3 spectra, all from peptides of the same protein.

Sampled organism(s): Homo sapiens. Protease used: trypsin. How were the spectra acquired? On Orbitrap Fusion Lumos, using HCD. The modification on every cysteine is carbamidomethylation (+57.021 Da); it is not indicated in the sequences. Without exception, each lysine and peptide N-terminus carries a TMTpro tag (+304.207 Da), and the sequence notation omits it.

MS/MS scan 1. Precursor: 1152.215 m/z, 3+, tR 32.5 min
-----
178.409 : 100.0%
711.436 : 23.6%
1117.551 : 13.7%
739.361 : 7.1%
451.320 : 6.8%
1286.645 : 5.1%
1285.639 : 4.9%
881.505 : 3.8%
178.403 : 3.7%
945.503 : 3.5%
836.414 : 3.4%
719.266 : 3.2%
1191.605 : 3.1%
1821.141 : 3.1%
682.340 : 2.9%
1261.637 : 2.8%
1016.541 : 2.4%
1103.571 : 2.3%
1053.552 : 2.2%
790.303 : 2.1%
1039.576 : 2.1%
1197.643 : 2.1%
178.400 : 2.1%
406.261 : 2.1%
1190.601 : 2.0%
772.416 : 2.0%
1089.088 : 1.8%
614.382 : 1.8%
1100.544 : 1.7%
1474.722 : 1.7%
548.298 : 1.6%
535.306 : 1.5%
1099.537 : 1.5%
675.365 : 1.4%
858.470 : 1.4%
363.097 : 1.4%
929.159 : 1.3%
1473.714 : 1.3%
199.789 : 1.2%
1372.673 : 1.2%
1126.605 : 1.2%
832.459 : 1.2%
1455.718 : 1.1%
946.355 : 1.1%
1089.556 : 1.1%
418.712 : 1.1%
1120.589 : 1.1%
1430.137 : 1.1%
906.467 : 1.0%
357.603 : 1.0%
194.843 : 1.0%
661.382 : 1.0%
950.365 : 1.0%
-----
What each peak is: [(451.320, "y1 +K"), (614.382, "y2 +Y"), (711.436, "y3 +P"), (858.470, "y4 +M[Oxidation]"), (945.503, "y5 +S"), (1016.541, "y6 +A"), (1103.571, "y7 +S"), (1190.601, "y8 +S"), (1261.637, "y9 +A"), (406.261, "b1 +T"), (535.306, "b2 +E"), (682.340, "b3 +M[Oxidation]"), (739.361, "b4 +G"), (836.414, "b5 +P"), (1117.551, "b8 +PPS"), (1285.639, "b10 +PA"), (1372.673, "b11 +S"), (1473.714, "b12 +T"), (881.505, "y5-CH4SO"), (1039.576, "y7-CH4SO"), (1126.605, "y8-CH4SO"), (1197.643, "y9-CH4SO"), (675.365, "b4-CH4SO"), (772.416, "b5-CH4SO"), (1053.552, "b8-CH4SO"), (1099.537, "b8-H2O"), (1455.718, "b12-H2O"), (1089.556, "a8"), (363.097, "internal CSD"), (1100.544, "b8-H2O 13C"), (1286.645, "b10 13C"), (1474.722, "b12 13C")]
What it could be:
1. TEM[Oxidation]GPPPSPASTCSDASSIASSASM[Oxidation]PYK [very strong]

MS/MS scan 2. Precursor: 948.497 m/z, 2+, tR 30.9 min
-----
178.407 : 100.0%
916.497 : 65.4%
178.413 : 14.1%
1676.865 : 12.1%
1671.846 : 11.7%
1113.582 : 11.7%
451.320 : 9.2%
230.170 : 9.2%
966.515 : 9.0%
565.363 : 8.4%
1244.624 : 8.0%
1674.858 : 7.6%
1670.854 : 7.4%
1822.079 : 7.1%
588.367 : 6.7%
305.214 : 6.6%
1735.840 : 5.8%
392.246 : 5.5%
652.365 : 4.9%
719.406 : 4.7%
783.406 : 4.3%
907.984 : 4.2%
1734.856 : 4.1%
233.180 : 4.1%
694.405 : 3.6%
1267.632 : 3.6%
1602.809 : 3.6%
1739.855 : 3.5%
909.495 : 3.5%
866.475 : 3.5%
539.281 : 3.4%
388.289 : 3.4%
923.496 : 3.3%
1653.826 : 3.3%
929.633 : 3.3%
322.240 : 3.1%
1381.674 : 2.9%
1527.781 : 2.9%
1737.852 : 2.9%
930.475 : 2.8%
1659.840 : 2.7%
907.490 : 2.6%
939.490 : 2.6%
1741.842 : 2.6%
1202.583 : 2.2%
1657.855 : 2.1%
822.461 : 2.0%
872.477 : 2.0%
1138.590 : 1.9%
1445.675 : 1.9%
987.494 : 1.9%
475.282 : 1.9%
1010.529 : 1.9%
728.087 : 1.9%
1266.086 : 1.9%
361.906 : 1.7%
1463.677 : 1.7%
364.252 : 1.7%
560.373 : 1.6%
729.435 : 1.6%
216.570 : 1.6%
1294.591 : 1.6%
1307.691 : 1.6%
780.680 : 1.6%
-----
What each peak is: [(451.320, "y1 +K"), (565.363, "y2 +N"), (694.405, "y3 +E"), (822.461, "y4 +Q"), (909.495, "y5 +S"), (966.515, "y6 +G"), (1113.582, "y7 +F"), (1244.624, "y8 +M"), (392.246, "b1 +S"), (539.281, "b2 +M[Oxidation]"), (652.365, "b3 +I"), (783.406, "b4 +M"), (930.475, "b5 +F"), (987.494, "b6 +G"), (1202.583, "b8 +SQ"), (1445.675, "b10 +EN"), (475.282, "b2-CH4SO"), (588.367, "b3-CH4SO"), (719.406, "b4-CH4SO"), (866.475, "b5-CH4SO"), (923.496, "b6-CH4SO"), (1010.529, "b7-CH4SO"), (1138.590, "b8-CH4SO"), (1267.632, "b9-CH4SO"), (1381.674, "b10-CH4SO"), (364.252, "a1"), (916.497, "precursor-CH4SO++"), (939.490, "precursor-H2O++"), (305.214, "whole tag")]
What it could be:
1. SM[Oxidation]IMFGSQENK [very strong]

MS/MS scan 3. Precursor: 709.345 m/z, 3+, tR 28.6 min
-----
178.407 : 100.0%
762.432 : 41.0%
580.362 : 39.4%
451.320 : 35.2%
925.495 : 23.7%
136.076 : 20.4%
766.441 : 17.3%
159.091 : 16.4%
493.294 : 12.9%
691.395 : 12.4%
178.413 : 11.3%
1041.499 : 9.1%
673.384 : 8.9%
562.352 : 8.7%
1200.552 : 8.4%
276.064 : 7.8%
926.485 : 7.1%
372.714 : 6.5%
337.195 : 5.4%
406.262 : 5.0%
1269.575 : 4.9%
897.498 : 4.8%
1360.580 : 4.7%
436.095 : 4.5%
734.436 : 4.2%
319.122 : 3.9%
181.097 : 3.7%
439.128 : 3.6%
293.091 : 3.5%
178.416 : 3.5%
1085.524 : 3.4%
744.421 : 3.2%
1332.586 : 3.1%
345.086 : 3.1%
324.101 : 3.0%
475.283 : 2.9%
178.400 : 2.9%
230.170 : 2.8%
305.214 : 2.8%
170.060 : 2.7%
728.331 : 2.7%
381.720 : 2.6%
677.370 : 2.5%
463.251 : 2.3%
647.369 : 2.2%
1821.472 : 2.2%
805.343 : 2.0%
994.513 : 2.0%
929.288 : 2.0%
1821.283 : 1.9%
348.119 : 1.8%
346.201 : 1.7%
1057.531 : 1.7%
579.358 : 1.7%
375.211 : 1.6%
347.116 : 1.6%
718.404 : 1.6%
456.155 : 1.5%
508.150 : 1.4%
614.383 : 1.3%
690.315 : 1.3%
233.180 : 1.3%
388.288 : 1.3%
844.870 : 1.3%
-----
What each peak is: [(451.320, "y1 +K"), (580.362, "y2 +E"), (766.441, "y3 +W"), (1041.499, "y5 +DC"), (406.262, "b1 +T"), (493.294, "b2 +S"), (691.395, "b4 +PT"), (762.432, "b5 +A"), (925.495, "b6 +Y"), (1085.524, "b7 +C"), (1200.552, "b8 +D"), (1360.580, "b9 +C"), (375.211, "y3-NH3++"), (475.283, "b2-H2O"), (673.384, "b4-H2O"), (744.421, "b5-H2O"), (562.352, "a3"), (734.436, "a5"), (897.498, "a6"), (1057.531, "a7"), (1332.586, "a9"), (276.064, "internal CD"), (319.122, "internal CW-CO"), (324.101, "internal YC"), (347.116, "internal CW"), (436.095, "internal CDC"), (439.128, "internal YCD"), (136.076, "immonium Y"), (159.091, "immonium W"), (305.214, "whole tag")]
What it could be:
1. TSPTAYCDCWEK [very strong]

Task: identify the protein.
E3 ubiquitin-protein ligase UBR5 (UBR5, O95071).